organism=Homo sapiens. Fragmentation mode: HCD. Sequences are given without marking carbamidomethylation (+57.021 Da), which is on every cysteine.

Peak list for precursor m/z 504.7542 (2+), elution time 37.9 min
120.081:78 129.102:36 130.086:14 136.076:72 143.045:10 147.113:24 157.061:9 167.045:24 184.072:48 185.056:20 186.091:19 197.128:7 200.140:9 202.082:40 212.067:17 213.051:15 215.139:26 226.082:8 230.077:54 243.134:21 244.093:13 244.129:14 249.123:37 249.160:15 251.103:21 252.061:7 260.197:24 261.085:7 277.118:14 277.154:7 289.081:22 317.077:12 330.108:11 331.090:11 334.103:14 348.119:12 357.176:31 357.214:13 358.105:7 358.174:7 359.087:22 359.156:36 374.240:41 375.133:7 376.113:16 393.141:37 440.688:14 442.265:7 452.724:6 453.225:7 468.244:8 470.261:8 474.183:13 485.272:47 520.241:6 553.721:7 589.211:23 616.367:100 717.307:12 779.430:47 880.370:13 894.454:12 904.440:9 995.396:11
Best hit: NDYIENLK, probability 0.99
Modified residues: none; Formula: C44H69N11O16; Calculated monoisotopic mass: 1007.4924 Da; Precursor error: +1.5 ppm; Bond coverage: 6 of 7; Protein match: Ribokinase (RBKS, Q9H477); Residues: 82-89; Species: Homo sapiens; Observed mass: 1007.494 Da; Order not shown by the fragments: I4-E5
Fragment annotation:
129.102 → y1-18
130.086 → y1-17
136.076 → imm Y
147.113 → y1
202.082 → a2
212.067 → b2-18
213.051 → b2-17
215.139 → int IE-28
226.082 → int EN-18
230.077 → b2
243.134 → int IE
244.093 → int EN
249.160 → int YI-28
260.197 → y2
277.154 → int YI
357.176 → int IEN
357.214 → y3-17
374.240 → y3
375.133 → b3-18
376.113 → b3-17
393.141 → b3
470.261 → int IENL
485.272 → y4-18
520.241 → int YIEN
616.367 → y5
779.430 → y6
894.454 → y7